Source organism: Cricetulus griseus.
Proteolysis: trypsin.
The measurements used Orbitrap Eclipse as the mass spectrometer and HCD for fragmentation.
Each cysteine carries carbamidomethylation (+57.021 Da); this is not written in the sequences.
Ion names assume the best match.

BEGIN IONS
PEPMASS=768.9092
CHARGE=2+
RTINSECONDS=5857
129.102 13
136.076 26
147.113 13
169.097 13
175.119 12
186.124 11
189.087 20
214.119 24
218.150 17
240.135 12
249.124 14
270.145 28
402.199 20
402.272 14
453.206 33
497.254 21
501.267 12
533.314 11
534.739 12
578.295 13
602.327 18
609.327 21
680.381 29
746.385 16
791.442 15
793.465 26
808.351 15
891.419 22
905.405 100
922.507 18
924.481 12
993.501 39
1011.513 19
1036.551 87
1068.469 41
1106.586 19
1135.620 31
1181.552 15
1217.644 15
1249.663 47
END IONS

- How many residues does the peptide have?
  It has 14 residues.

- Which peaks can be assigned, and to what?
  147.113: y_1 +K
218.150: y_2 +A
402.272: y_4 +AI
533.314: y_5 +M
680.381: y_6 +F
793.465: y_7 +I
922.507: y_8 +E
1036.551: y_9 +N
1135.620: y_10 +V
1249.663: y_11 +N
189.087: b_2 +TS
402.199: b_4 +VN
501.267: b_5 +V
129.102: y_1-H2O
270.145: b_3-H2O

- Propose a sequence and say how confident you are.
  - TSVNVNEIFMAIAK	very strong
Another precursor seems to contribute: SIHSLDSLASLLYPGCDTLDK (3+, m/z 769.05): y_7 808.351, y_8 905.405, b_9 924.481, b_10 1011.513, y_9 1068.469, y_10 1181.552